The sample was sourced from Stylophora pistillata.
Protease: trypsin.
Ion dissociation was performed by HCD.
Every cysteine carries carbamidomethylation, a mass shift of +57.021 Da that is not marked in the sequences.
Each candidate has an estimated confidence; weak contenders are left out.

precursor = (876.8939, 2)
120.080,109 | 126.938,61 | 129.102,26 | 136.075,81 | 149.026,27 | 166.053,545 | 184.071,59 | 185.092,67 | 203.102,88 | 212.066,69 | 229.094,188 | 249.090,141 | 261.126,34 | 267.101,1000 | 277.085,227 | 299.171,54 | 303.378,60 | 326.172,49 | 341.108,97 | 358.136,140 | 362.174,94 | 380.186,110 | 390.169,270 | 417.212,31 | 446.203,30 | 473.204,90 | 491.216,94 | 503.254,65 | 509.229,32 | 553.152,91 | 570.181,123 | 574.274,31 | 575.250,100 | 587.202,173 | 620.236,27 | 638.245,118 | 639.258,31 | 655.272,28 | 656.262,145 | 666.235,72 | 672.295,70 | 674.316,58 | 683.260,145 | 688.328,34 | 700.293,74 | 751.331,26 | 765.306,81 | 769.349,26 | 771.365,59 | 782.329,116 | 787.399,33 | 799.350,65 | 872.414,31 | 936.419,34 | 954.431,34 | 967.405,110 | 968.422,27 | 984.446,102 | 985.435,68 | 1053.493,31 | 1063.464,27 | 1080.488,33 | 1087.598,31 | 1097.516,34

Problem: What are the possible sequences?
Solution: NNENDIVNAIM(ox)ELTM(ox)
Confidence in the match: 99%

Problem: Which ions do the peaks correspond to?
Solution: y1 (166.053); y2-CH4SO (203.102); b2-NH3 (212.066); b2 (229.094); y2-H2O (249.090); int. IM(ox) (261.126); y2 (267.101); int. M(ox)E (277.085); int. NAI (299.171); b3-NH3 (341.108); b3 (358.136); y3-H2O (362.174); y3 (380.186); int. IM(ox)E (390.169); y4-H2O (491.216); int. IM(ox)EL (503.254); y4 (509.229); b5-NH3 (570.181); b5 (587.202); y5-H2O (638.245); y5 (656.262); a6 (672.295); b6-NH3 (683.260); b6 (700.293); y6-H2O (751.331); y6 (769.349); a7 (771.365); b7-NH3 (782.329); b7 (799.350); y8-H2O (936.419); y8 (954.431); b9-NH3 (967.405); b9 (984.446); y9 (1053.493); b10-NH3 (1080.488); b10 (1097.516)